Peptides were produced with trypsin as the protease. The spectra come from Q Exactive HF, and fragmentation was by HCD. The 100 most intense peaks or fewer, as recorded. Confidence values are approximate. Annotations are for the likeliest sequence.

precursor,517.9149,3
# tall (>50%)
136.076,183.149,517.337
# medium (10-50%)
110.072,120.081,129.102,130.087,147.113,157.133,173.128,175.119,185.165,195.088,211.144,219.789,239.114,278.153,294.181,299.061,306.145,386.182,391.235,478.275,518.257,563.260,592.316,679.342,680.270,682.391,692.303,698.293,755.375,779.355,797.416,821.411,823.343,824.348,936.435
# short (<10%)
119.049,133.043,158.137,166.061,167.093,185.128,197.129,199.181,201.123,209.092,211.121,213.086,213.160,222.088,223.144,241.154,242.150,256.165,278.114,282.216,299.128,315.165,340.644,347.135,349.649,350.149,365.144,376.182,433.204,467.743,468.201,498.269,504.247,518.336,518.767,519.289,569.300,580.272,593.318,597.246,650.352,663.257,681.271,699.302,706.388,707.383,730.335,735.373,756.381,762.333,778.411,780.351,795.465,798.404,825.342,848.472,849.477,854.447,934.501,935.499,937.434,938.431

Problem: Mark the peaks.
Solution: y1 (147.113), y2 (278.153), y3 (391.235), y4 (478.275), y5 (592.316), y6 (755.375), y7 (854.447), b4 (468.201), b5 (597.246), b5^2+ (299.128), b6 (698.293), b6^2+ (349.649), y1-18 (129.102), y1-17 (130.087), b6-18^2+ (340.644), b7-18 (779.355), a1 (133.043), internal NSI (315.165), internal YNS-18 (347.135), internal YNS (365.144), imm. H (110.072), imm. Y (136.076), b6^2+ 13C (350.149), y5 13C (593.318), b6 13C (699.302), y6 13C (756.381), b7-18 13C (780.351)

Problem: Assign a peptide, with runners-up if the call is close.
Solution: C[+57.0215]GIHETVYNSIMK
Posterior probability: 99%

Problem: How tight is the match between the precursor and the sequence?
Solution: The m/z calculates to 517.9147, so the error is +0.5 ppm.

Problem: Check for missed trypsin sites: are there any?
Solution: No, none.

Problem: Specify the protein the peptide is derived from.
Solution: Actin-87E (Act87E, P10981), residues 273 to 285; the same sequence is also encoded elsewhere (other genes: 4).